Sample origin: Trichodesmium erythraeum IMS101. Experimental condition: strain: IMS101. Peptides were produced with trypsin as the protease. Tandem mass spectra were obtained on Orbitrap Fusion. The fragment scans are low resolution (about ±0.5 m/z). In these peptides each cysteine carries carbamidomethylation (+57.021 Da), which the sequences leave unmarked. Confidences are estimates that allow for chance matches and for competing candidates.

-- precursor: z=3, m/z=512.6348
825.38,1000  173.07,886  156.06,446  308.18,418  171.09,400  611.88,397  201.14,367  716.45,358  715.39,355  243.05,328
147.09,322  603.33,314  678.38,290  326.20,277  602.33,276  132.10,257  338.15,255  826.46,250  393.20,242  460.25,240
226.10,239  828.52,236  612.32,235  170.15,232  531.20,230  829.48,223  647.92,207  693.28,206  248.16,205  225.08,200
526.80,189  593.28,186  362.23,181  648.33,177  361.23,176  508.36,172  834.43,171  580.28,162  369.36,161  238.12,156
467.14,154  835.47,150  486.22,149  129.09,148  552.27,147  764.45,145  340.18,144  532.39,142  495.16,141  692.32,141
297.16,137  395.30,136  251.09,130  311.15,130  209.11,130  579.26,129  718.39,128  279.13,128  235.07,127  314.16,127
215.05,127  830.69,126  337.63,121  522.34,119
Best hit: NQAGISHLLAAVLTK
Est. probability: 0.99
Lower-ranked matches: n/a
Modified residues: none; Calculated mass: 1534.8831 Da; Error: -0.4 ppm; Bonds covered: 11 of 14; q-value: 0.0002; Species: Trichodesmium erythraeum
Ion assignments: y12(2+) = 611.88, y7 = 715.39, b2 = 243.05, y1 = 147.09, y6 = 602.33, y4 = 460.25, y8 = 828.52, y5 = 531.20, y2 = 248.16, b2-H2O = 225.08, y10(2+) = 526.80, y3 = 361.23, b5-NH3 = 467.14, y1-H2O = 129.09, b3 = 314.16, a2 = 215.05